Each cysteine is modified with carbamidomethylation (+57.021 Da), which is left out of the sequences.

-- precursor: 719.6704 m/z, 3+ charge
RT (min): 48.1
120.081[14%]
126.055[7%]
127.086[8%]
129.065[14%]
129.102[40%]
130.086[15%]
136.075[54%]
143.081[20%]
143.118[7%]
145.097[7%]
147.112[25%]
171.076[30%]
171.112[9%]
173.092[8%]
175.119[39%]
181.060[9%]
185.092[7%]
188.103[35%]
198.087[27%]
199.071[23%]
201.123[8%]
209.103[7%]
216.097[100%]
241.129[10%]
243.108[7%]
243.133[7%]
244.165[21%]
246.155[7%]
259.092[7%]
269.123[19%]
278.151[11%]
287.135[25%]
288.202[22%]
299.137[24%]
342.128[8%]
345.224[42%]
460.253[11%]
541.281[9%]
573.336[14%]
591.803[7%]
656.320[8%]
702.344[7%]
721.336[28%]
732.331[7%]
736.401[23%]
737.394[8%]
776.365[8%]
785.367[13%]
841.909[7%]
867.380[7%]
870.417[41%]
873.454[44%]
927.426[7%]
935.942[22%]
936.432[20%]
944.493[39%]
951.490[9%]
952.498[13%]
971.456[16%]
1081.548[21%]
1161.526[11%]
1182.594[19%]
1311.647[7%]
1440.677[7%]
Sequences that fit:
1. NTAMGLEEETHAHYIDVAR - very high, 99%
PTMs: none
Formula: C91H141N27O32S
Precursor mass error: -2.9 ppm
Explained intensity: 65%
Cleavages seen: 17 of 18
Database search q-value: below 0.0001
Ions assigned:
mz,ion
136.075,imm Y
143.118,internal-GL-CO
145.097,internal-TA-CO
171.112,internal-GL
173.092,internal-TA
175.119,y1
188.103,a2
198.087,b2-H2O
199.071,b2-NH3
209.103,internal-HA
216.097,b2
243.133,internal-LE
246.155,y2
259.092,internal-EE
269.123,b3-H2O
287.135,b3
345.224,y3
460.253,y4
541.281,y9(2+)
573.336,y5
591.803,y10(2+)
656.320,y11(2+)
736.401,y6
776.365,y13-H2O(2+)
785.367,y13(2+)
841.909,y14(2+)
870.417,y15(2+)
873.454,y7
927.426,y16-NH3(2+)
935.942,y16(2+)
944.493,y8
971.456,y17(2+)
1081.548,y9
1182.594,y10
1311.647,y11
1440.677,y12

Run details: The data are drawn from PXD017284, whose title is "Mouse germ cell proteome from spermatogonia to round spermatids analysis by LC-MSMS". The sample originates from Mus musculus. Sample conditions: material: male germ cells; fraction: fraction 1. Digestion of the proteins employed trypsin. Setup: Q Exactive HF, HCD.